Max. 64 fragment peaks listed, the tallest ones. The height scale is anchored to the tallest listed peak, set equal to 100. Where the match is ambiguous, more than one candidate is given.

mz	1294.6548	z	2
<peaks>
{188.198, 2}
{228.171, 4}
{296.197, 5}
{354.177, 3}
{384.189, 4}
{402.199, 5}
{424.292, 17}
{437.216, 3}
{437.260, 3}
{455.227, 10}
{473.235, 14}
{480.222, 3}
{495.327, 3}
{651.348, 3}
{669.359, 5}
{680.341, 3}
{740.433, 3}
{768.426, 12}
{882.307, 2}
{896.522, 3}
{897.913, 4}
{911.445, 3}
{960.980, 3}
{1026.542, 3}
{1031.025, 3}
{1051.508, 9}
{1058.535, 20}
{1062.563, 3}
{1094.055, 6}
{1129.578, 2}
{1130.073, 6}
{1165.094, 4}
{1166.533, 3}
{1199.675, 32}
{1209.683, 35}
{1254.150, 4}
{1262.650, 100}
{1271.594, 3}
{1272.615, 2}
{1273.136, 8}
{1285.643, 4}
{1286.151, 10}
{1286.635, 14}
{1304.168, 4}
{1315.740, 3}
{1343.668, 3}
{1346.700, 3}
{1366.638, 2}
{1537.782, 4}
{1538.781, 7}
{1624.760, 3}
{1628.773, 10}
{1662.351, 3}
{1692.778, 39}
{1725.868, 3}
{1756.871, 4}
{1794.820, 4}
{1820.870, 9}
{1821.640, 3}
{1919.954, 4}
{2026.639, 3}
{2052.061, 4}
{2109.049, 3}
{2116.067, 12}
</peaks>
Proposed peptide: TSAAAAPVVKPQTAEDELETVASM(ox)R
Probability: 99%
Theoretical neutral mass: 2587.2799 Da
Protein: ADP-ribosylation factor GTPase activating protein 3, isoform H (ArfGAP3, A8JNX0)
Position in protein: 257-281
Species: Drosophila melanogaster
Neutral mass: 2587.295 Da
Residues the ladder does not order: T1-A3, P7-V8, P11-E15, E17-E19, T20-V21, A22-R25
What each peak is:
y4: 480.222
y6 +TV: 680.341
y9 +ELE: 1051.508
y10 +D: 1166.533
y15: 1692.778
y16 +K: 1820.870
y17 +V: 1919.954
y19 +PV: 2116.067
y19++: 1058.535
y20++ +A: 1094.055
y21++ +A: 1129.578
y22++ +A: 1165.094
b5: 402.199
b6 +A: 473.235
b8 +PV: 669.359
b9 +V: 768.426
b10 +K: 896.522
b16: 1537.782
b21: 2109.049
y15-CH4SO: 1628.773
y16-CH4SO: 1756.871
y19-CH4SO: 2052.061
y19-CH4SO++: 1026.542
b5-H2O: 384.189
b6-H2O: 455.227
b8-H2O: 651.348
a9: 740.433
prec-CH4SO++: 1262.650
prec-H2O++: 1285.643
prec-NH3++: 1286.151
PVV internal: 296.197
PVVK internal: 424.292
y21++ isotope: 1130.073
b16 isotope: 1538.781

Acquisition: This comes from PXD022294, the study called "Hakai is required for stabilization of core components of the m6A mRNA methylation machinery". The sample originates from Drosophila melanogaster. The sample: strain: S2R+; material: cells; silac mix: Hakai knockdown (heavy) vs lacZ control knockdown (light), forward. Digestion was done with trypsin. Data were collected with HCD fragmentation on Q Exactive Plus.